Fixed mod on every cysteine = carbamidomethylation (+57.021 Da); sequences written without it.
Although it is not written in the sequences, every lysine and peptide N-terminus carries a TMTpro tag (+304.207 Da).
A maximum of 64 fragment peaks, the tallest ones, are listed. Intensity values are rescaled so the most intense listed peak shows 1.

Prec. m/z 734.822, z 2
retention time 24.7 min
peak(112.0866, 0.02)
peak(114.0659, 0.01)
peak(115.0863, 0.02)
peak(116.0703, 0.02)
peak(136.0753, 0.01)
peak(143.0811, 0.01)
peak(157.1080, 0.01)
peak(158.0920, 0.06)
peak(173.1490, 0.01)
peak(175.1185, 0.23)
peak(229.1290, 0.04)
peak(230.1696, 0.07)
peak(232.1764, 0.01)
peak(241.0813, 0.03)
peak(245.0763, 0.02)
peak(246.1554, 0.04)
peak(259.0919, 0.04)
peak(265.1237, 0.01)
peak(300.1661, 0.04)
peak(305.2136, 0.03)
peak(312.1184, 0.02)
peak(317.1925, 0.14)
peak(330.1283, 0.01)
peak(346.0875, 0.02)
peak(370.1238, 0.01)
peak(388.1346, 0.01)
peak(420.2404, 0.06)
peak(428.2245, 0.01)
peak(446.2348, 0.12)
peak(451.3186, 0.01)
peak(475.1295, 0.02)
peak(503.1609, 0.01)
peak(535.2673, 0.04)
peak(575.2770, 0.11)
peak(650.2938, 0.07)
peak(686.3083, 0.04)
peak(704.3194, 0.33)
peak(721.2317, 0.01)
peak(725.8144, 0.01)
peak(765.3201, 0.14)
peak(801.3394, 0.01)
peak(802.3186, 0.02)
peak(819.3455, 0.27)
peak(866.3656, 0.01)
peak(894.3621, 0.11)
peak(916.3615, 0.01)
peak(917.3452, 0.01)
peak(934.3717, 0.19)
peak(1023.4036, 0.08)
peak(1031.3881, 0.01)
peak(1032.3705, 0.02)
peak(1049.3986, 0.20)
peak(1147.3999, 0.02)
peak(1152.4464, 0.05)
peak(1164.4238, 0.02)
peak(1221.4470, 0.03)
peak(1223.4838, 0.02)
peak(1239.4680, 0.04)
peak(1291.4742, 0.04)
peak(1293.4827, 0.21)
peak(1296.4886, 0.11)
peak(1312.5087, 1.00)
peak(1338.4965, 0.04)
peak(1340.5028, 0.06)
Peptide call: N[Deamidated]DDDEEEAAR [high]
Modifications: deamidation on N1 | Elemental formula: C51[13C]7H90N14[15N]2O28 | Monoisotopic mass: 1467.6286 Da | Backbone bonds with an ion: 9 of 9 | Neutral mass: 1467.629 Da
Fragment ions: 704.3194 = y6, 819.3455 = y7, 175.1185 = y1, 1049.3986 = y9, 934.3717 = y8, 317.1925 = y3, 765.3201 = b4, 446.2348 = y4, 894.3621 = b5, 575.2770 = y5, 1023.4036 = b6, 650.2938 = b3, 420.2404 = b1, 158.0920 = y1-NH3, 1152.4464 = b7, 686.3083 = y6-H2O, 229.1290 = y2-NH3, 246.1554 = y2, 300.1661 = y3-NH3, 259.0919 = internal EE, 535.2673 = b2, 305.2136 = whole tag, 241.0813 = internal EE-H2O, 1223.4838 = b8, 115.0863 = internal AA-CO, 802.3186 = y7-NH3, 245.0763 = internal DE, 346.0875 = internal DDD, 1032.3705 = y9-NH3, 312.1184 = internal EEA-H2O, 112.0866 = imm R-NH3, 475.1295 = internal DDDE, 370.1238 = internal EEE-H2O, 725.8144 = p-H2O++, 143.0811 = internal AA, 866.3656 = a5, 917.3452 = y8-NH3, 388.1346 = internal EEE, 916.3615 = y8-H2O, 428.2245 = y4-H2O, 1031.3881 = y9-H2O, 157.1080 = y1-H2O, 801.3394 = y7-H2O, 503.1609 = internal DEEE, 330.1283 = internal EEA

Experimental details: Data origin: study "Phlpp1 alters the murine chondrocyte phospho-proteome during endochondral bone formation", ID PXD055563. The sample was prepared from Mus musculus. Experimental condition: material: chondrocytes; extract: total protein (unenriched); fraction: 03. Cleavage enzyme: trypsin. Spectrometer: Orbitrap Fusion Lumos.